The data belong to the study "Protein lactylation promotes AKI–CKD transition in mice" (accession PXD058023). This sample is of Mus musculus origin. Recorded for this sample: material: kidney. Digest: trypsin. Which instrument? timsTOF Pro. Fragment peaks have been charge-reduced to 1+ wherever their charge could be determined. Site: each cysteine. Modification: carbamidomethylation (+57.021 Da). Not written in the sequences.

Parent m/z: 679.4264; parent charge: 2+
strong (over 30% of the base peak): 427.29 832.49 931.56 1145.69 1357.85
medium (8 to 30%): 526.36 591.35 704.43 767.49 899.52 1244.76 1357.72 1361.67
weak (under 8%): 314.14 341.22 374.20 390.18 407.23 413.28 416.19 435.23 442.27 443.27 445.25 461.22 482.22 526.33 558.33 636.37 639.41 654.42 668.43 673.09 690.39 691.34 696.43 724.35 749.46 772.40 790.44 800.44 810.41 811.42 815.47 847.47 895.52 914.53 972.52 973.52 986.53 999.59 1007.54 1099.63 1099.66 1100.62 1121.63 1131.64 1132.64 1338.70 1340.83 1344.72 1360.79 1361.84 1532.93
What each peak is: 341.22 [int VQL], 413.28 [int VK(+86.04)V], 427.29 [b3], 442.27 [int K(+86.04)VQ], 526.36 [b4], 591.35 [y5], 654.42 [b5], 704.43 [y6], 815.47 [y7-NH3], 832.49 [y7], 914.53 [y8-NH3], 931.56 [y8], 1145.69 [y9], 1244.76 [y10], 1357.85 [precursor]
Peptide candidates:
1) IVK(+86.04)VQLPAYLK (very likely)
Modified residues: hydroxyisobutyrylation on K3
Elemental formula: C66H112N14O16
Monoisotopic mass: 1356.8381 Da
Explained intensity: 68%
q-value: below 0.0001
Species: Mus musculus
Observed mass: 1356.838 Da
Residues whose order the peaks leave open: P7-K11